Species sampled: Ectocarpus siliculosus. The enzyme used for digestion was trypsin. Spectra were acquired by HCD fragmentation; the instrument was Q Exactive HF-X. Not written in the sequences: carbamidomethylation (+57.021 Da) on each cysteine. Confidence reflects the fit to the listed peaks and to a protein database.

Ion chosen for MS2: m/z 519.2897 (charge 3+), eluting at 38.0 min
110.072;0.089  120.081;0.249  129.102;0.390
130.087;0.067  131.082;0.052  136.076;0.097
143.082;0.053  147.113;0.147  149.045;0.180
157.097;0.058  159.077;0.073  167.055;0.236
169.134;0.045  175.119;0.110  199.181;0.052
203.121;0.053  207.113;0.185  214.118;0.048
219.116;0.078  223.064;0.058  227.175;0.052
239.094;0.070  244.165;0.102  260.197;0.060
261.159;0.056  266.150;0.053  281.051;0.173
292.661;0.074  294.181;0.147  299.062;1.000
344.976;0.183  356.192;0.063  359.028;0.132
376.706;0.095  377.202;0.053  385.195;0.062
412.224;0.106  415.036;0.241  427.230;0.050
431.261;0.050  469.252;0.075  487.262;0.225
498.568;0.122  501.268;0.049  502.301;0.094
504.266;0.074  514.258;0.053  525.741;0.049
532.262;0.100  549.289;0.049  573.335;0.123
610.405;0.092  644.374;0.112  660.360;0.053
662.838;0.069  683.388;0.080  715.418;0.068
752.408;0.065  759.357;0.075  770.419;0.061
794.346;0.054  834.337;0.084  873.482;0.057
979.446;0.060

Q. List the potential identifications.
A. RTAGTPVSAAAAAAAAAK
Est. probability: 0.99
Competing matches: n/a

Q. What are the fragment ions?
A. 129.10 -> y1-H2O+, 130.09 -> y1-NH3+, 147.11 -> y1+, 214.12 -> AAA internal, 292.66 -> b6++, 376.71 -> b8-H2O++, 377.20 -> b8-NH3++, 412.22 -> b9-H2O++, 431.26 -> y5+, 469.25 -> b5-H2O+, 487.26 -> b5+, 502.30 -> y6+, 573.34 -> y7+, 644.37 -> y8+, 683.39 -> b7+, 715.42 -> y9+, 752.41 -> b8-H2O+, 770.42 -> b8+, 873.48 -> y11+